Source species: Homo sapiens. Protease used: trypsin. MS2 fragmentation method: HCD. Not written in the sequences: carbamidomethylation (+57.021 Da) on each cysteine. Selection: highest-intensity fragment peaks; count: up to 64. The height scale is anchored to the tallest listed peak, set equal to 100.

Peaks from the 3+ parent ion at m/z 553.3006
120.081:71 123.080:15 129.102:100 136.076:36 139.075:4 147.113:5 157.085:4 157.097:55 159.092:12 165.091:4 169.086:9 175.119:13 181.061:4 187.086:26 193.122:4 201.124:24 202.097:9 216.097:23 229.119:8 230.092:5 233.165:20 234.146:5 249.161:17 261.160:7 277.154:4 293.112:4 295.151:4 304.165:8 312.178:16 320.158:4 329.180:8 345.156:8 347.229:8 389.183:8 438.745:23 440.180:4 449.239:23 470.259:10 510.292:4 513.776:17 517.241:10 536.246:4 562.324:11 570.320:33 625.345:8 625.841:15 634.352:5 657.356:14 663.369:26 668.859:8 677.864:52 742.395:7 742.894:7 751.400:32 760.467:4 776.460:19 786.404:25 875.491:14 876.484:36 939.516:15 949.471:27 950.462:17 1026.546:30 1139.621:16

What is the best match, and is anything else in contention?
{"[+43.0058]-LFSQLSYLTIHHR": 0.99}

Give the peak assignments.
immonium F at 120.081; a1+ at 129.102; immonium Y at 136.076; b1+ at 157.097; y1+ at 175.119; internal LS at 201.124; internal SQ at 216.097; internal YL-CO at 249.161; internal YL at 277.154; y2-NH3+ at 295.151; b2+ at 304.165; y2+ at 312.178; internal SQL at 329.180; y3+ at 449.239; y7++ at 470.259; y8++ at 513.776; y4+ at 562.324; y9++ at 570.320; y10-H2O++ at 625.345; y10-NH3++ at 625.841; y10++ at 634.352; y5+ at 663.369; y11-H2O++ at 668.859; y11++ at 677.864; b12++ at 742.395; y12-NH3++ at 742.894; y12++ at 751.400; y6+ at 776.460; y7+ at 939.516; y8+ at 1026.546; y9+ at 1139.621